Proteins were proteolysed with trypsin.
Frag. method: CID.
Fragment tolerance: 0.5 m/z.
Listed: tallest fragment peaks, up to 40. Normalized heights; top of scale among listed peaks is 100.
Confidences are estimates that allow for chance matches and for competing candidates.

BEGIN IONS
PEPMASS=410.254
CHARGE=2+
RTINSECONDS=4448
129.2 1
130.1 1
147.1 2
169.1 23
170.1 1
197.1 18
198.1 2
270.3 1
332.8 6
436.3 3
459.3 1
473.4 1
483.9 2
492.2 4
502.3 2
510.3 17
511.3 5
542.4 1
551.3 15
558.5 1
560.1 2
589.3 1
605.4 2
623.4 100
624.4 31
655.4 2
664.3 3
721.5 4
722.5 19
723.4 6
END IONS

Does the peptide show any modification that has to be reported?
No.

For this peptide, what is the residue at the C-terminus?
It is lysine (K).

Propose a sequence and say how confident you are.
PVLYSLK
Match confidence: very high, 99%

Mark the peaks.
623.4 y5
624.4 y5 iso1
169.1 a2
722.5 y6
197.1 b2
510.3 y4
723.4 y6 iso1
511.3 y4 iso1
492.2 y4-H2O
605.4 y5-H2O
147.1 y1
655.4 b6-H2O